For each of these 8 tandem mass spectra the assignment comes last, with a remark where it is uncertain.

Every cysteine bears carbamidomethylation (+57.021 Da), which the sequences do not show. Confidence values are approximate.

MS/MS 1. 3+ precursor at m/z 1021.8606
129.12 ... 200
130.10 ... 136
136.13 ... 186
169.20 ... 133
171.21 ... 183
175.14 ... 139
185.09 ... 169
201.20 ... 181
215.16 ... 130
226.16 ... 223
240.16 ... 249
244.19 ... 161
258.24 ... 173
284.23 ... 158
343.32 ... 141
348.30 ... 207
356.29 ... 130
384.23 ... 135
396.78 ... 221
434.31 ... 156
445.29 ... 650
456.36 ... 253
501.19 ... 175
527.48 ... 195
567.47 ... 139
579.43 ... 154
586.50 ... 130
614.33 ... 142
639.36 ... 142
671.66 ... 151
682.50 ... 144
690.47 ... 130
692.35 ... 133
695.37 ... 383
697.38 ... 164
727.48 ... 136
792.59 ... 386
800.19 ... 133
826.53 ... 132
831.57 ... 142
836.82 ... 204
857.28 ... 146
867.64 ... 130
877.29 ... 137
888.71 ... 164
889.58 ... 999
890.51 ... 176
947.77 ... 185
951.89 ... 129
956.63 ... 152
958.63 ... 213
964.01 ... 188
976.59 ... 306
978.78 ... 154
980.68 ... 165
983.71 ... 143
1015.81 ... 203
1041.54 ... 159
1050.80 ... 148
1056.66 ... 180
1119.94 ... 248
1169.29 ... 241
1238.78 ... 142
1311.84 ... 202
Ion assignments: y1 at 175.14; b2 at 201.20; b3-18 at 240.16; b3 at 258.24; a4 at 343.32; y7^2+ at 348.30; y8^2+ at 396.78; y9^2+ at 445.29; y4 at 456.36; y5 at 527.48; b6 at 614.33; y14^2+ at 690.47; y7 at 695.37; b7 at 727.48; y8 at 792.59; y9 at 889.58; y9 isotope at 890.51; y10-18 at 958.63; y10 at 976.59; b9 at 980.68; y22^2+ at 1169.29
Best candidate: LSGINEIPRPFS[+79.9663]PPVTSNTSPPPAAPLAR
Confidence in the match: about even, 40%
Alternative assignments: LSGINEIPRPFSPPVTSNTS[+79.9663]PPPAAPLAR (less likely, 25%); LSGINEIPRPFSPPVTS[+79.9663]NTSPPPAAPLAR (less likely, 15%); LSGINEIPRPFSPPVT[+79.9663]SNTSPPPAAPLAR (less likely, 10%)
The site of the modification is ambiguous.
Neutral mass: 3062.560 Da

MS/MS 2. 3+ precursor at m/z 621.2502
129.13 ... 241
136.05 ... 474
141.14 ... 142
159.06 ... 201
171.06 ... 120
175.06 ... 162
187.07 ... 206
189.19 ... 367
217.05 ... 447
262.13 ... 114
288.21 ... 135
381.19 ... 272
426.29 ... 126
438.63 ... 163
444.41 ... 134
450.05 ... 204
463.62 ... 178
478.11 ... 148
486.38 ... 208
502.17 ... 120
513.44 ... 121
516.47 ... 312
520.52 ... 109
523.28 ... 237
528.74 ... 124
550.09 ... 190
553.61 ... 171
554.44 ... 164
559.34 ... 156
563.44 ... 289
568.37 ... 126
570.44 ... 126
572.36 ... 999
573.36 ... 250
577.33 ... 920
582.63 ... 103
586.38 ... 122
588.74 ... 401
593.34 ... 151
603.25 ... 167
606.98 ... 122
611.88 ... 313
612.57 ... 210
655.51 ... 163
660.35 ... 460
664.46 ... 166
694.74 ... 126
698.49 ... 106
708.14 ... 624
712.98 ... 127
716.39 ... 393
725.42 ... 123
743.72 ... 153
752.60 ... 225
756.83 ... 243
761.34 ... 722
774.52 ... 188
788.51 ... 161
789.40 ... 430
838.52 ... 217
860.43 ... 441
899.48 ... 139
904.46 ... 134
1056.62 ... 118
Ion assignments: y1 at 175.06; a2 at 189.19; b2 at 217.05; y2 at 262.13; b3 at 288.21; y3-18 or y7^2+ at 381.19; y4 at 486.38; y10^2+ at 528.74; y11^2+ at 577.33; precursor-98^3+ at 588.74; y12-98^2+ at 611.88; y13-98^2+ at 655.51; y6 at 660.35; y7 at 761.34; y15-98^2+ at 774.52; y8 at 860.43; y10 at 1056.62
Best candidate: SEAS[+79.9663]SS[+79.9663]PPVVTSSSHSR
Confidence in the match: more likely than not, 70%
Alternative assignments: SEASS[+79.9663]S[+79.9663]PPVVTSSSHSR (less likely, 25%)
The site of the modification is ambiguous.
Neutral mass: 1860.729 Da

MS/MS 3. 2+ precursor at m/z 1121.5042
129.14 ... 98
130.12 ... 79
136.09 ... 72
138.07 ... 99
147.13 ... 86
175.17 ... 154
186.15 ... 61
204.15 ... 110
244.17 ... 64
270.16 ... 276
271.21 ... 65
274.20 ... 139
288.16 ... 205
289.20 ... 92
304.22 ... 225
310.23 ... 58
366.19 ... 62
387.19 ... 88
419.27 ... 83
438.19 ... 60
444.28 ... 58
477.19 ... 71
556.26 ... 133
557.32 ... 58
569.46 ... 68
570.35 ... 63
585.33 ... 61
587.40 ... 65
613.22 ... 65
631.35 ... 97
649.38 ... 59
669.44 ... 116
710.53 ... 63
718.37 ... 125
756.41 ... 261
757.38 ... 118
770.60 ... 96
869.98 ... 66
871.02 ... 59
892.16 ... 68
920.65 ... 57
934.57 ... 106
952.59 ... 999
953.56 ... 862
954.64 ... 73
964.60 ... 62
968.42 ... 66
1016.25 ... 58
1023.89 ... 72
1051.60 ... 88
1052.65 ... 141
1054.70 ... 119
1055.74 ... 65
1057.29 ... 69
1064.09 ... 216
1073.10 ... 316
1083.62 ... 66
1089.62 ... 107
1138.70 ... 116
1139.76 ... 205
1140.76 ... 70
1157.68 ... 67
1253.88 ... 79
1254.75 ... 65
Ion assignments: a2 at 147.13; b2 or y1 at 175.17; b3-18 at 270.16; b3 at 288.16; y2 at 304.22; b4 at 387.19; y3 at 419.27; y4 at 556.26; y4 isotope at 557.32; y5 at 669.44; y6 at 756.41; y6 isotope at 757.38; y8-18 at 934.57; y8 at 952.59; y9 at 1051.60; y10 at 1138.70
Best candidate: SSIVSNSS[+79.9663]FDSVPVSLHDER
Confidence in the match: about even, 45%
Alternative assignments: SSIVSNS[+79.9663]SFDSVPVSLHDER (less likely, 25%); SSIVS[+79.9663]NSSFDSVPVSLHDER (less likely, 20%)
The site of the modification is ambiguous.
Neutral mass: 2240.994 Da

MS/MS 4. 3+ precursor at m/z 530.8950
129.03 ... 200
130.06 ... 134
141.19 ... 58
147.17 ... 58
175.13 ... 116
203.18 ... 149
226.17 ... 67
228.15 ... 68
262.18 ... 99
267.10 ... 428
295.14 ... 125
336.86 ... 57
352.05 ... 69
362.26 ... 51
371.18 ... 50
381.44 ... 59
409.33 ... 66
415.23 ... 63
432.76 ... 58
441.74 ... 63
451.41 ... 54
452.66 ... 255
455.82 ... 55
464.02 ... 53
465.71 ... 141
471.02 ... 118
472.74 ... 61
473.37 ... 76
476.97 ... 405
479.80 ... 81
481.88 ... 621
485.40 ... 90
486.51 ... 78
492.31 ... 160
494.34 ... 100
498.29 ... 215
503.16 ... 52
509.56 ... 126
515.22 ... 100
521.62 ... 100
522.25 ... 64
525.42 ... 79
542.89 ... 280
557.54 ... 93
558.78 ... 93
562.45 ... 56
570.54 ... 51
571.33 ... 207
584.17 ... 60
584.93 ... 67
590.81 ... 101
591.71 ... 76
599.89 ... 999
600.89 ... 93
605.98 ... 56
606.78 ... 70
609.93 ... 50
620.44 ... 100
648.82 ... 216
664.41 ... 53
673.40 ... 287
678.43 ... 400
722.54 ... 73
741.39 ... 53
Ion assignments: y1 at 175.13; y2 at 262.18; a2 at 267.10; b2 at 295.14; b3 at 352.05; b4 at 409.33; y8-98^2+ at 415.23; y9-98^2+ at 465.71; y14^3+ at 481.88; y10-98^2+ at 494.34; y5-98 or y9^2+ at 515.22; y12-98^2+ at 571.33; y13-98^2+ at 599.89; y12^2+ at 620.44; y13^2+ at 648.82; b7 at 664.41; y14-98^2+ at 673.40; y14^2+ at 722.54
Best candidate: M[+15.9949]FGGPGTASRPSS[+79.9663]SR
Confidence in the match: less likely, 30%
Alternative assignments: M[+15.9949]FGGPGTAS[+79.9663]RPSSSR (less likely, 25%); M[+15.9949]FGGPGTASRPS[+79.9663]SSR (less likely, 25%); M[+15.9949]FGGPGTASRPSSS[+79.9663]R (less likely, 10%)
The site of the modification is ambiguous.
Neutral mass: 1589.663 Da

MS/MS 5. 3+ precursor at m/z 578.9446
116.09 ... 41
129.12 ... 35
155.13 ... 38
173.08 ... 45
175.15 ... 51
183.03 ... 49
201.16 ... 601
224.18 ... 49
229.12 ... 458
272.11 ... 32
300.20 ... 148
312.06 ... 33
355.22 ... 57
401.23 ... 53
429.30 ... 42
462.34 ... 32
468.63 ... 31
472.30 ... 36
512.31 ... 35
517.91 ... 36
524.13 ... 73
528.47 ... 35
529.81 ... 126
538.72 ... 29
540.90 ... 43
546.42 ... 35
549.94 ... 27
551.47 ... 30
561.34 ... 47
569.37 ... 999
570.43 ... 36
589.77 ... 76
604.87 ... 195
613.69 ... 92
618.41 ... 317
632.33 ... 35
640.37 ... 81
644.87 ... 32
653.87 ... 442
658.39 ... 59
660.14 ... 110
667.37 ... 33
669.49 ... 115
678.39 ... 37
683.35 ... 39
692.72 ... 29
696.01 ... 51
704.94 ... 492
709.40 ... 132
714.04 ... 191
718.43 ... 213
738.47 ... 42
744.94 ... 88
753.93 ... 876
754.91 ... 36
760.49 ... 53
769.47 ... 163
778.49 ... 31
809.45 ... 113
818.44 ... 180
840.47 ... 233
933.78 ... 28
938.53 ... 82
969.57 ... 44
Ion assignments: y1 at 175.15; a2 at 201.16; b2 at 229.12; a3 at 272.11; b3 at 300.20; b4 at 429.30; y4 at 472.30; y10-98^2+ at 512.31; y9^2+ at 517.91; y11-98^2+ at 540.90; y10^2+ at 561.34; y5 at 569.37; y5 isotope at 570.43; y11^2+ at 589.77; y13-98^2+ at 604.87; y12^2+ at 618.41; y13^2+ at 653.87; y14-98^2+ at 669.49; b8-18 at 683.35; y15-98^2+ at 704.94; y14-18^2+ at 709.40; y14^2+ at 718.43; y15-18^2+ at 744.94; y15^2+ at 753.93; y16-98^2+ at 769.47; y16-18^2+ at 809.45; y16^2+ at 818.44
Best candidate: VEAEAGGSGART[+79.9663]PPLSR
Confidence in the match: more likely than not, 80%
Alternative assignments: VEAEAGGSGARTPPLS[+79.9663]R (less likely, 15%)
The site of the modification is ambiguous.
Neutral mass: 1733.812 Da

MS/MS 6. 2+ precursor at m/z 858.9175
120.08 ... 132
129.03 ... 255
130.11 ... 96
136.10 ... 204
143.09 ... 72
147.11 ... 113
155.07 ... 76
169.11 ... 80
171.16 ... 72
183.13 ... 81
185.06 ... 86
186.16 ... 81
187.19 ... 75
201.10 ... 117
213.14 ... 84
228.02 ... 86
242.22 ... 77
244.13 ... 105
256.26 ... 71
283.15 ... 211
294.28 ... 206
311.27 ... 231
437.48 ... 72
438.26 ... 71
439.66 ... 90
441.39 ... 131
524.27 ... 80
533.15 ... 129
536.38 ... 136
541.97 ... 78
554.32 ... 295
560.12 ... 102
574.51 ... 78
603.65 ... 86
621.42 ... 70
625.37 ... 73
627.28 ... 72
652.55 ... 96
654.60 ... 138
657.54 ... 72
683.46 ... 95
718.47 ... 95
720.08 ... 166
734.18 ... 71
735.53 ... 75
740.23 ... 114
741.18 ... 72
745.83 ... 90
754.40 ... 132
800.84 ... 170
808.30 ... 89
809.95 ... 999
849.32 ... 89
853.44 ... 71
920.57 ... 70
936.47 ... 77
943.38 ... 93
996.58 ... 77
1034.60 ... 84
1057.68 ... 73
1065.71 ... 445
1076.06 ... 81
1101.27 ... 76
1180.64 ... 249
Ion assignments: F immonium at 120.08; b2 at 129.03; y1 at 147.11; y2 at 294.28; b4-98 at 311.27; y3 at 441.39; y4-18 at 536.38; y4 or b6-98 at 554.32; b6 at 652.55; y5 at 683.46; y6 at 754.40; precursor-98^2+ at 809.95; y7 at 853.44; b10-98 at 936.47; b10 at 1034.60; y9 at 1065.71; y10 at 1180.64
Best candidate: AGS[+79.9663]LKDPDVAELFFK
Confidence in the match: almost certain, 99%
Elemental formula: C76H118N17O26P; Error: +1.9 ppm; Backbone bonds with an ion: 9 of 14; Neutral mass: 1715.820 Da; Stretches of unproven order: A1-G2, S3-K5, P7-D8, E11-L12

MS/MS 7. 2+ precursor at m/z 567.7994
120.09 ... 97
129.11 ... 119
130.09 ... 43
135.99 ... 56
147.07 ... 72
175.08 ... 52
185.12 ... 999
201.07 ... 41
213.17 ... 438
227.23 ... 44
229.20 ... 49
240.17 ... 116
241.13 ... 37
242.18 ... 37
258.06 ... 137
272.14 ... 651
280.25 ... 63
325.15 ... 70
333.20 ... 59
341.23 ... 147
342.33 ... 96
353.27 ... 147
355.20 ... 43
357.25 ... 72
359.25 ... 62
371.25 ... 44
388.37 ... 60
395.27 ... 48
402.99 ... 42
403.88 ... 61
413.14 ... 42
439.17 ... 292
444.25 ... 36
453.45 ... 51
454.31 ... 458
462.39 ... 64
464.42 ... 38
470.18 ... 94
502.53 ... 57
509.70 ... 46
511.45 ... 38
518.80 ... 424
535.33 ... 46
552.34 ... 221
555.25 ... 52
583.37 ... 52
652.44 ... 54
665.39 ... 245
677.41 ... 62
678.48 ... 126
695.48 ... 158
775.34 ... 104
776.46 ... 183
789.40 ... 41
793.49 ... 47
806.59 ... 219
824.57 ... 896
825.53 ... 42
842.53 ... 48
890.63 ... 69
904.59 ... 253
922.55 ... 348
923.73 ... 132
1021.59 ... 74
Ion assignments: y1-18 at 129.11; y1 at 147.07; a2 at 201.07; b2 at 229.20; y5^2+ at 333.20; b4-17 at 453.45; y4-98 at 454.31; b4 at 470.18; precursor-98^2+ at 518.80; y4-17 at 535.33; y4 at 552.34; b5 at 583.37; b6-98 at 652.44; y5 at 665.39; y6-98 at 695.48; y6-18 at 775.34; y6-17 at 776.46; b7-98 at 789.40; y6 at 793.49; b8-98 at 890.63
Best candidate: DLLKIS[+79.9663]HTK
Confidence in the match: more likely than not, 80%
Alternative assignments: DLLKISHT[+79.9663]K (less likely, 15%)
The site of the modification is ambiguous.
Neutral mass: 1133.584 Da

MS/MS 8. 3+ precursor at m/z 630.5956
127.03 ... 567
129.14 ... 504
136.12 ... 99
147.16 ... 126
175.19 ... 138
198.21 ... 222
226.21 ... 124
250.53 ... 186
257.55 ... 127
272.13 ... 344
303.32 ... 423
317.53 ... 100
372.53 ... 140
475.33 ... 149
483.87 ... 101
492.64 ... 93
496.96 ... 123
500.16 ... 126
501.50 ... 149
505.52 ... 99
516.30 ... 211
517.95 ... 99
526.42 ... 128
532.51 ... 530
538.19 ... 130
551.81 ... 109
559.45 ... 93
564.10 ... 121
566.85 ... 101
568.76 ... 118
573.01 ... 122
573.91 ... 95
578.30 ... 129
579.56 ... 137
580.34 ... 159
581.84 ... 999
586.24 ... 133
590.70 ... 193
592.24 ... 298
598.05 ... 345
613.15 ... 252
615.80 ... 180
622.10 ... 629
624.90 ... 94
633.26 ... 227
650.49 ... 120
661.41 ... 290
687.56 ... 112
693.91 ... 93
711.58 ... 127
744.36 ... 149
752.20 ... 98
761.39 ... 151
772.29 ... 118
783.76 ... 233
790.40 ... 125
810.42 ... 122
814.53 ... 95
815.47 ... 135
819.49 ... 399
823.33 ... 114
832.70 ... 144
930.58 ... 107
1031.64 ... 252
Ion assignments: y1-18 at 129.14; y1 at 147.16; y4 at 475.33; y10-98^2+ at 516.30; y5 at 532.51; y11-98^2+ at 580.34; precursor-98^3+ at 598.05; precursor-18^3+ at 624.90; b6 at 633.26; y6 at 661.41; b7-17 at 744.36; b7 at 761.39; y7 at 790.40
Best candidate: KNSSTDQGS[+79.9663]DEEGSLQK
Confidence in the match: almost certain, 99%
Elemental formula: C70H117N22O37P; Error: -2.0 ppm; Backbone bonds with an ion: 7 of 16; Neutral mass: 1888.765 Da; Stretches of unproven order: K1-D6, G8-D10, S14-Q16

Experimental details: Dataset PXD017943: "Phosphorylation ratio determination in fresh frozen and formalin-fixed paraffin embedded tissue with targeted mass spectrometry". The sample analysed here came from Homo sapiens. Analysis was carried out on Orbitrap Fusion Lumos. Expect fragment mass errors of up to 0.5 m/z.